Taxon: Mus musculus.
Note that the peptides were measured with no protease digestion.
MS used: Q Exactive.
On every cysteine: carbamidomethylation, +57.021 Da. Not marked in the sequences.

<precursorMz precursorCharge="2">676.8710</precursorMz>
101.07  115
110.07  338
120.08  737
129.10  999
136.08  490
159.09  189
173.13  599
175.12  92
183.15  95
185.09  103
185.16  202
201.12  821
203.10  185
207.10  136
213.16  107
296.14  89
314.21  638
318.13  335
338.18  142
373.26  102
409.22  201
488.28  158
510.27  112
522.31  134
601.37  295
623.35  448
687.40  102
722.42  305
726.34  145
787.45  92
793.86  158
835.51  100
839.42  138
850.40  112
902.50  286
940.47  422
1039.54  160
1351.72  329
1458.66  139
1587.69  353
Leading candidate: SLLVTLASHLPSD
Assignment confidence: good
Molecular formula: C60H101N15O20; Calculated mass: 1351.7347 Da; Precursor error: -5.4 ppm; Matched intensity: 38%; Bonds covered: 6 of 12; Protein: Hemoglobin subunit alpha (HBA, P01966); Measured neutral mass: 1351.727 Da; Residues whose order the peaks leave open: S1-L2, A7-L10, P11-D13
Annotation:
101.07  115 [?]
110.07  338 [imm. H]
120.08  737 [?]
129.10  999 [?]
136.08  490 [?]
159.09  189 [?]
173.13  599 [a2]
175.12  92 [?]
183.15  95 [?]
185.09  103 [?]
185.16  202 [?]
201.12  821 [b2]
203.10  185 [?]
207.10  136 [?]
213.16  107 [?]
296.14  89 [int ASH]
314.21  638 [b3]
318.13  335 [y3]
338.18  142 [int SHL]
373.26  102 [?]
409.22  201 [int LASH]
488.28  158 [?]
510.27  112 [?]
522.31  134 [?]
601.37  295 [?]
623.35  448 [?]
687.40  102 [?]
722.42  305 [?]
726.34  145 [y7]
787.45  92 [?]
793.86  158 [?]
835.51  100 [?]
839.42  138 [y8]
850.40  112 [?]
902.50  286 [?]
940.47  422 [y9]
1039.54  160 [y10]
1351.72  329 [?]
1458.66  139 [?]
1587.69  353 [?]